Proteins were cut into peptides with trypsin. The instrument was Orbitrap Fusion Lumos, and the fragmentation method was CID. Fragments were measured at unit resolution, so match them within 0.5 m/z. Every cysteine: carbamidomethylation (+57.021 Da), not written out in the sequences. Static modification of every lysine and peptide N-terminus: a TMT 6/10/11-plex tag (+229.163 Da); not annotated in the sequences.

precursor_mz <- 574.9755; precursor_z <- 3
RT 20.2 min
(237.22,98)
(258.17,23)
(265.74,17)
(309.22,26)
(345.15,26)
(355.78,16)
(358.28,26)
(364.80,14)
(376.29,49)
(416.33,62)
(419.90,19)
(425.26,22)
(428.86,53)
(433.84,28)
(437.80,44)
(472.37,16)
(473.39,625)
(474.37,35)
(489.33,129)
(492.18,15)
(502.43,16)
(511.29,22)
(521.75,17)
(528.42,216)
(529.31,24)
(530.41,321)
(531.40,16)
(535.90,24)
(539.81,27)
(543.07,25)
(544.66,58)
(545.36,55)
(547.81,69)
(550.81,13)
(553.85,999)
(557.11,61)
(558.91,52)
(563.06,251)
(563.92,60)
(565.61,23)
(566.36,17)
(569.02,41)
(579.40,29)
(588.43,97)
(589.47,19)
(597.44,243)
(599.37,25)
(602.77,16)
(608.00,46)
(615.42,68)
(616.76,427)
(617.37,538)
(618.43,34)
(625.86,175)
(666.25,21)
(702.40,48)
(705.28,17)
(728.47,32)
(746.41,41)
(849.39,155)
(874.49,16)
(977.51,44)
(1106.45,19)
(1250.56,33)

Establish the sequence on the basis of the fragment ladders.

For the precursor at m/z 574.9755 in charge state 3+, the neutral mass is 1721.905 Da.

The y ions, taken from the C-terminus, build up from water plus a proton (19.018):
y1 376.29: +357.27 = K(+229.16)
y2 473.39: +97.10 = P
y3 530.41: +57.02 = G
y4 617.37: +86.96 = S
y5 746.41: +129.04 = E
y6 874.49: +128.08 = Q
Mass difference, last y ion to MH+: 848.42 = a gap, not read here

b ions read from the N-terminal end; the starting point is a proton (1.007):
b ion 528.42: +527.41 = a gap, not read here
b ion 615.42: +87.00 = S
b ion 702.40: +86.98 = S
b ion 849.39: +146.99 = maybe F, or M(+15.99)
b ion 977.51: +128.12 = Q
b ion 1250.56: +273.05 = perhaps C(+57.02) + L/I, or S + W (order unknown)
Going from the last b ion to the whole peptide (MH+ minus water): 454.34 = perhaps K(+229.16) + P (order unknown)

Combined: (527.41 Da)SS(146.99 Da)QESGPK. These steps give only the mass of each gap.

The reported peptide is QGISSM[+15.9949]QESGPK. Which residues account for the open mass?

527.41 = [+229.1629]-QGI (calculated 527.327)
146.99 = M[+15.9949] (calculated 147.035)
The peptide's calculated mass is 1721.902 Da.

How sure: high
Ion assignments: {"y2++": 237.22, "y4++": 309.22, "y1": 376.29, "b6-H2O++": 416.33, "b6++": 425.26, "y6-H2O++": 428.86, "y6++": 437.80, "y2": 473.39, "y2 M+1": 474.37, "b7++": 489.33, "b3": 528.42, "b3 M+1": 529.31, "y3": 530.41, "y3 M+1": 531.40, "b8++": 553.85, "b9-H2O++": 588.43, "b9++ or b4-H2O": 597.44, "y4-H2O": 599.37, "b4": 615.42, "b10-H2O++": 616.76, "y4": 617.37, "y4 M+1": 618.43, "b10++": 625.86, "b5": 702.40, "y5-H2O": 728.47, "y5": 746.41, "b6": 849.39, "y6": 874.49, "b7": 977.51, "b10": 1250.56}